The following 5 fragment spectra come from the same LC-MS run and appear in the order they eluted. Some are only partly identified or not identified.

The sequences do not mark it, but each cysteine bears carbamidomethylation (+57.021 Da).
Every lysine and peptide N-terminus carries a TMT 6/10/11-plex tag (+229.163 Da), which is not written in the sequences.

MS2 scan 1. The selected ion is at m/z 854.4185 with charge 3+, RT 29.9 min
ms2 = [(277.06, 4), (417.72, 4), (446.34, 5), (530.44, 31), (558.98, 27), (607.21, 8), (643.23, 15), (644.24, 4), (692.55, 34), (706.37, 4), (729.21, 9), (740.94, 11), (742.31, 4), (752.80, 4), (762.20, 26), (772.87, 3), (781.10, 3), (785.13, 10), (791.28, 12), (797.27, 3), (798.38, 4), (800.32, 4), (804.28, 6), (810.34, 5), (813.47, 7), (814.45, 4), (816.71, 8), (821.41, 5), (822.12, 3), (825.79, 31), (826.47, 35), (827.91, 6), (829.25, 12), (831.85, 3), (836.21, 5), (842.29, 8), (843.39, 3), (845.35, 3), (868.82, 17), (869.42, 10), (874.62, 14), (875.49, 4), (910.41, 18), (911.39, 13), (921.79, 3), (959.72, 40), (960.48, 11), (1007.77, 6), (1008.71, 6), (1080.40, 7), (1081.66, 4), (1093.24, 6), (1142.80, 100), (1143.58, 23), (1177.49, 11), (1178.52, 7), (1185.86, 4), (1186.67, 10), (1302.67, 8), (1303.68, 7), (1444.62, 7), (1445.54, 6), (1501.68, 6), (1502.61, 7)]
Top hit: no confident match

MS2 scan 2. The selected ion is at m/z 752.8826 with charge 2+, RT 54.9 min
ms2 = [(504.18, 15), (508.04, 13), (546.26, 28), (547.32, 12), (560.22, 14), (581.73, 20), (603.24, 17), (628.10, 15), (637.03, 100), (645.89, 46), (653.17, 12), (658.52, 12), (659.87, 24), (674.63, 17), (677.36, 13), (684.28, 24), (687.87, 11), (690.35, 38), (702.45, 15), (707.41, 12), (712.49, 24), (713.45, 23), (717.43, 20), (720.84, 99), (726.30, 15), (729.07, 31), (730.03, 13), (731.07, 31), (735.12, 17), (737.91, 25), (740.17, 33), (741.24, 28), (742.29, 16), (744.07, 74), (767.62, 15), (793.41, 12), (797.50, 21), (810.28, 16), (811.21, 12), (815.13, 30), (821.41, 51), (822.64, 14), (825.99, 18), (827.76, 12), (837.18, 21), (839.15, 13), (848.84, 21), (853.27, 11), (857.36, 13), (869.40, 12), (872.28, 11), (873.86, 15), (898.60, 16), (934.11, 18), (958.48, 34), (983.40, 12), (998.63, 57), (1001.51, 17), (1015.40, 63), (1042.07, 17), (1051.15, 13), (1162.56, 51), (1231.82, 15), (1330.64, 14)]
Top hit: unassigned

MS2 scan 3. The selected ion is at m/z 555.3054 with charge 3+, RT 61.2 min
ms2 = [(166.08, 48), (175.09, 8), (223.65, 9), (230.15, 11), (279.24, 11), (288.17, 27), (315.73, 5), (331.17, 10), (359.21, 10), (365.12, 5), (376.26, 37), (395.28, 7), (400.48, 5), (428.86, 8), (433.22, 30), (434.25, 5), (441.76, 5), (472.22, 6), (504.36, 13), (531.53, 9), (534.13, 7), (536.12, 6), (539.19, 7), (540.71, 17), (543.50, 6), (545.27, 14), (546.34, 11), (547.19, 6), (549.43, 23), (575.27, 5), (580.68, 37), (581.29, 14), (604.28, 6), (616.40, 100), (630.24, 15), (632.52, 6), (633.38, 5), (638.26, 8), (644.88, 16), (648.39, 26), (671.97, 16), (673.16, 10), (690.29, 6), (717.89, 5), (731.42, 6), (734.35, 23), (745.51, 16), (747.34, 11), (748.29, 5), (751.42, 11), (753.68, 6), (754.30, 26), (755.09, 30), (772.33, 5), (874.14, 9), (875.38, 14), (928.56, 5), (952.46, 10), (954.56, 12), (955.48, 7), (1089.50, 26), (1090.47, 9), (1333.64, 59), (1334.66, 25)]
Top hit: none found

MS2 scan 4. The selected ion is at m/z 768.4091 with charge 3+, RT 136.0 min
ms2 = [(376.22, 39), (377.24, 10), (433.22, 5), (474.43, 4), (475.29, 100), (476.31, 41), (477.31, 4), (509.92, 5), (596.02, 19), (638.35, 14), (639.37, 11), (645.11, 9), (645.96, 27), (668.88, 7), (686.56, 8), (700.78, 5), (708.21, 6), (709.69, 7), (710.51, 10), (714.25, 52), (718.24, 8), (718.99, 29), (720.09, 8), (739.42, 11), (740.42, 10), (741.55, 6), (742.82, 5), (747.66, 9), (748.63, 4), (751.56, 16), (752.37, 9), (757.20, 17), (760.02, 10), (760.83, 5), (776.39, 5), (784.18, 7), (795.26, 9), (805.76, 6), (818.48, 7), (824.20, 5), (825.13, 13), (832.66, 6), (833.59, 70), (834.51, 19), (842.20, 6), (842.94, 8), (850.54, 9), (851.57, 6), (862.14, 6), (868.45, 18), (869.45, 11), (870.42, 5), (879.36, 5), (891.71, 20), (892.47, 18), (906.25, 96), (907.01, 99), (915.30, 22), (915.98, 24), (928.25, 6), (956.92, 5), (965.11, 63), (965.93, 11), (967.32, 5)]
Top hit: unidentified

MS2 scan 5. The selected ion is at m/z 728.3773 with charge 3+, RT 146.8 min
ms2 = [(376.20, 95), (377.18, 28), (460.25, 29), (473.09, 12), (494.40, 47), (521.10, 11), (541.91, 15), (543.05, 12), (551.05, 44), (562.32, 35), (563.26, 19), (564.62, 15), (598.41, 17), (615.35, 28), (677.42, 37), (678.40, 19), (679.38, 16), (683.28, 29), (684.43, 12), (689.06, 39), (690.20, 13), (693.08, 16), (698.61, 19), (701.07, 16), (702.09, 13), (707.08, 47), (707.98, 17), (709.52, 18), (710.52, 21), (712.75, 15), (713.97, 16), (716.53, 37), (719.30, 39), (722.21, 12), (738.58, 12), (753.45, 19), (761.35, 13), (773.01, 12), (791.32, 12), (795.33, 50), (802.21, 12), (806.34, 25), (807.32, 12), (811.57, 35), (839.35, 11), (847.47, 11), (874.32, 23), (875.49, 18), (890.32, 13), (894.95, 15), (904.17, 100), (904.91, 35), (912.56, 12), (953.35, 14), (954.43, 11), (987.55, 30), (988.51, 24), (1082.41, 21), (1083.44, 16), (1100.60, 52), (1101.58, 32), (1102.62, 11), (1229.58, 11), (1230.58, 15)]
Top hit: ELMLEQQEM(+15.99)LMGEK - 95%
Formula: C87[13C]8H161N19[15N]2O30S3 | Calculated monoisotopic mass: 2182.1089 Da | Error: +0.5 ppm | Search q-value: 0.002
Fragment assignments:
y1	376.20
y3	562.32
y5	806.34
y6	953.35
y7	1082.41
y7++	541.91
y11++	791.32
b4	716.53
b7++	551.05
b8	1230.58
b9++	689.06
b11++	811.57
b13++	904.91
y1 M+1	377.18
y5 M+1	807.32
y7 M+1	1083.44

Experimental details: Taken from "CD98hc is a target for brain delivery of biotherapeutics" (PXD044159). Sample organism: Homo sapiens. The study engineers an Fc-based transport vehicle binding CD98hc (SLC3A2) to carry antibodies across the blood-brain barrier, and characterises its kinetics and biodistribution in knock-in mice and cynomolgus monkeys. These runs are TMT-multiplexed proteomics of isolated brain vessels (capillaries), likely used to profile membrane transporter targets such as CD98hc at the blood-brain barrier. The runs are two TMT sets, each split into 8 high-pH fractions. The peptides come from proteins digested with trypsin. How were the spectra acquired? On Orbitrap Fusion, using CID. Low-resolution MS/MS; allow 0.5 m/z on fragment masses.